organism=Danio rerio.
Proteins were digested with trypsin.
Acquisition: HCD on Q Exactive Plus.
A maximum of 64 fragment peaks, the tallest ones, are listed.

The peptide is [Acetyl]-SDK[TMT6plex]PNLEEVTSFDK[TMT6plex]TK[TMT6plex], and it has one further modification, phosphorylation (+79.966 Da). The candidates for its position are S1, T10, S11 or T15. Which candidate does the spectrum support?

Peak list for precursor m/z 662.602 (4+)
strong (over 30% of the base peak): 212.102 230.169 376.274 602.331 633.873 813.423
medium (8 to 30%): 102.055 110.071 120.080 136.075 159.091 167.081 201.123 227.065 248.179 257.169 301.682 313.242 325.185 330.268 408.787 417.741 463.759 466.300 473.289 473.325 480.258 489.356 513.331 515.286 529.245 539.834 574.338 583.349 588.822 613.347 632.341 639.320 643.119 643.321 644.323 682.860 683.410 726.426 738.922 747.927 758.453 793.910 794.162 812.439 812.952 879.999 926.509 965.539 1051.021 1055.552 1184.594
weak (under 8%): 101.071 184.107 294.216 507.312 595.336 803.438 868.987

The site is T15, that is, [Acetyl]-SDK[TMT6plex]PNLEEVTSFDK[TMT6plex]T[Phospho]K[TMT6plex]. There is a fit between y4++ at 515.286 and y5++ at 588.822 and T15, and none between y4++ at 515.286 and y5++ at 588.822 and S11. With the modification on T15 there is a fit to y4++ at 515.286, y5++ at 588.822 and y6++ at 632.341; with it on T10 there is not. b6++ at 463.759, b3+ at 602.331 and b5+ at 813.423: consistent with T15, not with S1.

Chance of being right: 99%
Peak identities:
| m/z | ion |
|---|---|
| 376.274 | y1+ |
| 515.286 | y4++ |
| 588.822 | y5++ |
| 632.341 | y6++ |
| 682.860 | y7++ |
| 602.331 | b3+ |
| 813.423 | b5+ |
| 926.509 | b6+ |
| 463.759 | b6++ |
| 1055.552 | b7+ |
| 1184.594 | b8+ |
| 408.787 | y3-H3PO4++ |
| 466.300 | y4-H3PO4++ |
| 539.834 | y5-H3PO4++ |
| 583.349 | y6-H3PO4++ |
| 633.873 | y7-H3PO4++ |
| 683.410 | y8-H3PO4++ |
| 747.927 | y9-H3PO4++ |
| 868.987 | y11-H3PO4++ |
| 227.065 | b2-H2O+ |
| 102.055 | a1+ |
| 574.338 | a3+ |
| 184.107 | PN-CO internal |
| 201.123 | VT internal |
| 212.102 | PN internal |
| 325.185 | PNL internal |
| 473.289 | DK[TMT6plex] internal |
| 120.080 | imm F |
| 230.169 | cleaved tag |